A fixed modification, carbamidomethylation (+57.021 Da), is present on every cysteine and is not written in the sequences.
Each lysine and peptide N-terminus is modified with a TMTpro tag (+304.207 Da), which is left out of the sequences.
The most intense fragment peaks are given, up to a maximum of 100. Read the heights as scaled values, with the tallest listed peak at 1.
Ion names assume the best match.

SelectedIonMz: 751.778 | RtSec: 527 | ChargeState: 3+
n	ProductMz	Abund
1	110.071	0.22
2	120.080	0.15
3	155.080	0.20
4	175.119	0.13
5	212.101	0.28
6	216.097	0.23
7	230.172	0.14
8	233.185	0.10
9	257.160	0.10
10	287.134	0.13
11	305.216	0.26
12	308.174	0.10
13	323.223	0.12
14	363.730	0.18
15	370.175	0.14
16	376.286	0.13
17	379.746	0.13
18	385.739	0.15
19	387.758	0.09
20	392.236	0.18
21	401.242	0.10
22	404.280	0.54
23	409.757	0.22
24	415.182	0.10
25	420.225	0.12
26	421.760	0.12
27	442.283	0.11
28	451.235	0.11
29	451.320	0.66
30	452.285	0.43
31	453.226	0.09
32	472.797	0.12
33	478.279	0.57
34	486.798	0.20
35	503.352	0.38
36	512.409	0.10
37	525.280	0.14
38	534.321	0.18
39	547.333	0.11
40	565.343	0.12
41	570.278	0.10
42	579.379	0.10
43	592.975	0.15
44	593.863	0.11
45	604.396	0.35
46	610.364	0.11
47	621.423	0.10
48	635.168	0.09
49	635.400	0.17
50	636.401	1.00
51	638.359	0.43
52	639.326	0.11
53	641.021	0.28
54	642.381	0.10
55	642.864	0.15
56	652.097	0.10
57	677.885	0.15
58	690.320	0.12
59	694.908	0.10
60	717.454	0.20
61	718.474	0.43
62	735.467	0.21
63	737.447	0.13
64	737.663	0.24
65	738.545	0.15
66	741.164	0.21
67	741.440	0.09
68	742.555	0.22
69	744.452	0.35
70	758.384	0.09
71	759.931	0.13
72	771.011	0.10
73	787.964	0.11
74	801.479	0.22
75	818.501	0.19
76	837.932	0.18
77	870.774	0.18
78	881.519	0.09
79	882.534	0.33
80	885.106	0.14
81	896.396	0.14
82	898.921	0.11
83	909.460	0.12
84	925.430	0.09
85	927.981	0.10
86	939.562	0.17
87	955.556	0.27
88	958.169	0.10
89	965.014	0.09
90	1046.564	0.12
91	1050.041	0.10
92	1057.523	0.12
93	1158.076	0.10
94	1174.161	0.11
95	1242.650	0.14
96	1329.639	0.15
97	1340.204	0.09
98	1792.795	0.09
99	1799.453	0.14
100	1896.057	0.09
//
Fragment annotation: y1+ +K 451.320; y2+ +Q 579.379; y3+ +G 636.401; y4+ +V 735.467; y5+ +F 882.534; b1+ +V 404.280; b2+ +V 503.352; b3+ +T 604.396; b5+ +R(+0.98)G 818.501; b5++ 409.757; b7++ +PG 486.798; b12++ 759.931; y4-H2O+ 717.454; b4-NH3+ 744.452; b5-NH3+ 801.479; b5-NH3++ 401.242; b7-NH3+ 955.556; b7-NH3++ 478.279; b8-H2O++ 534.321; b11-NH3++ 677.885; a1+ 376.286; int(GPG) 212.101; int(SQA) 287.134; imm(F) 120.080; whole tag 305.216
Peptide call: VVTR(+0.98)GPGLSQAFVGQK
Estimated probability: 90%
Formula: C89[13C]14H171N23[15N]4O28
Calculated monoisotopic mass: 2252.3138 Da
Explained intensity: 41%
Cleavages seen: 10 of 15
Source protein: Filamin-C (FLNC, Q14315)
Position in protein: 2638-2653
Neutral mass: 2252.312 Da
Order taken from the database: R4-G5, P6-G7, L8-A11

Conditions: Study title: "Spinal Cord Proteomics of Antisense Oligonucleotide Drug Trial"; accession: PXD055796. Derived from Homo sapiens. Sample conditions: run type: fraction series; material: spinal cord tissue; extract: high-pH reversed-phase peptide fraction; fraction: 23. Enzyme used for proteolysis: trypsin. Acquisition: HCD on Orbitrap Astral.